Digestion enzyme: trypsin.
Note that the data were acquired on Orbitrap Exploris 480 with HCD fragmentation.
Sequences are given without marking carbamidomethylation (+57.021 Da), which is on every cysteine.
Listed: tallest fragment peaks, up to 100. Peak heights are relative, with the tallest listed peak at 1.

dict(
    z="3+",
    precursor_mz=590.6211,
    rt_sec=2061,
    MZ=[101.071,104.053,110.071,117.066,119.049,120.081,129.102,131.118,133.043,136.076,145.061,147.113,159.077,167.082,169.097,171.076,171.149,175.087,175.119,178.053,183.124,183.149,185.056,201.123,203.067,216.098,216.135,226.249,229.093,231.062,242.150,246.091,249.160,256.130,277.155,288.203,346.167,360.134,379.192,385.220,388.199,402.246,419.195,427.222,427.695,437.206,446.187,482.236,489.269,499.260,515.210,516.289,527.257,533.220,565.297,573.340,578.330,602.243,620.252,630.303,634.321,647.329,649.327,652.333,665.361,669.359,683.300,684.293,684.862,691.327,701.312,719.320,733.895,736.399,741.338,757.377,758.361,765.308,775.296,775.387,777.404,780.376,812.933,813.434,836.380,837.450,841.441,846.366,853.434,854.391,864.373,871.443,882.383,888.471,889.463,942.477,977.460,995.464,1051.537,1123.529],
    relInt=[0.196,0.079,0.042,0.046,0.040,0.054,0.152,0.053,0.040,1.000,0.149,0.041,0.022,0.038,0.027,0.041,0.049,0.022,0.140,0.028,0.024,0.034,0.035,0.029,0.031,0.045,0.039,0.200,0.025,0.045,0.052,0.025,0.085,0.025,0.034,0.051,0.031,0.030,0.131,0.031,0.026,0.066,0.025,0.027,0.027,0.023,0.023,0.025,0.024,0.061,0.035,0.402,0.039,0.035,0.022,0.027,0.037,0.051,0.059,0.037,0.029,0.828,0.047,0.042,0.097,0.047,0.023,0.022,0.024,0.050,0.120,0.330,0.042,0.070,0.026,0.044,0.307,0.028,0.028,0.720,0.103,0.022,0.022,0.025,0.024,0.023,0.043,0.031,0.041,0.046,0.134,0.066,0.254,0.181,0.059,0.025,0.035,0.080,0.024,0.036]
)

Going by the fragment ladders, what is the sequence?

Charge 3+ and m/z 590.6211 put the neutral mass of the precursor at 1768.841 Da.

Here is the y series, read from the C-terminus and starting from water plus a proton (19.018):
y1 175.119: +156.101 = R
y2 288.203: +113.084 = L/I
y3 402.246: +114.043 = N
y4 516.289: +114.043 = N
y5 647.329: +131.040 = M
y6 775.387: +128.058 = Q
y7 888.471: +113.084 = L/I
y8 1051.537: +163.066 = Y
Delta (MH+ - last y): 718.31 = unidentified residues

b series, read from the N-terminus, starting from a proton (1.007):
b2 231.062: +230.055 = perhaps D + D
b4 446.187: +215.125 = a gap consistent with K + S
b5 533.220: +87.033 = S
b6 620.252: +87.032 = S
b7 719.320: +99.068 = V
b8 882.383: +163.063 = Y
b9 995.464: +113.081 = L/I
b10 1123.529: +128.065 = Q

Partial sequence: {230.055}{215.125}SSVYLQMNNLR. I and L are not distinguished.

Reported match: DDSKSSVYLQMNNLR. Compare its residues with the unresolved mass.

The gap of 230.055 is DD, calculated 230.054.
The gap of 215.125 is SK, calculated 215.127.
The whole peptide comes to 1768.841 Da, against 1768.841 measured.

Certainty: almost certain
Peak identities:
101.071 → immonium Q
104.053 → immonium M
136.076 → immonium Y
175.119 → y1
203.067 → a2
216.135 → SK internal
229.093 → NN internal
231.062 → b2
242.150 → LQ internal
246.091 → MN internal
249.160 → YL-CO internal
277.155 → YL internal
288.203 → y2
360.134 → MNN internal
385.220 → y3-NH3
388.199 → y6²⁺
402.246 → y3
437.206 → SSVY internal
446.187 → b4
499.260 → y4-NH3
515.210 → b5-H2O
516.289 → y4
533.220 → b5
602.243 → b6-H2O
620.252 → b6
630.303 → y5-NH3
647.329 → y5
691.327 → a7
701.312 → b7-H2O
719.320 → b7
758.361 → y6-NH3
775.387 → y6
854.391 → a8
864.373 → b8-H2O
871.443 → y7-NH3
882.383 → b8
888.471 → y7
977.460 → b9-H2O
995.464 → b9
1051.537 → y8
1123.529 → b10